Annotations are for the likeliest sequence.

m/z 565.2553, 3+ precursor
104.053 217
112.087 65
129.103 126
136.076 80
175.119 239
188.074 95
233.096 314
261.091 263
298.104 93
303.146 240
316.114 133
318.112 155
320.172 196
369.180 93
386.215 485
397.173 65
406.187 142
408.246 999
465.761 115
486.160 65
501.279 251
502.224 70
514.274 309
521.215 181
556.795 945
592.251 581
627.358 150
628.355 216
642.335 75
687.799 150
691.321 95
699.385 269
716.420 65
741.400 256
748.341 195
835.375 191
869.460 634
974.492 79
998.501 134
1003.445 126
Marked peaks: 175.119: y1, 406.187: y3, 521.215: y4, 592.251: y5, 691.321: y6, 748.341: y7, 835.375: y8, 687.799: y13²⁺, 320.172: b2, 514.274: b4, 642.335: b5, 1003.445: b9, 502.224: b9²⁺, 303.146: b2-NH3, 112.087: Imm-R-NH3, 136.076: Imm-Y
Proposed peptide: YRPPQGC[+57.0215]SGVADC[+57.0215]AR
How sure: 99%
Molecular formula: C68H108N24O23S2; Matched intensity: 32%; Source protein: Pre-B-cell leukemia transcription factor-interacting protein 1 (Pbxip1, Q3TVI8); Stretches of unproven order: Y1-R2, G6-C7, C13-A14
Further peaks fit a co-eluting peptide: MEGANIQPNR, 2+, precursor 565.28. Ions: 261.091: b2, 318.112: b3, 386.215: y3, 627.358: y5, 741.400: y6, 869.460: y8, 998.501: y9

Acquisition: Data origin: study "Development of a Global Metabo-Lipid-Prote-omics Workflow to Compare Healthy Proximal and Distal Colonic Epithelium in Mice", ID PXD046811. The sample analysed here came from Mus musculus. Recorded for this sample: genotype: wild type; health: healthy. The protease used was trypsin. Mass spectrometer: Q Exactive HF-X. Fragmentation method: HCD.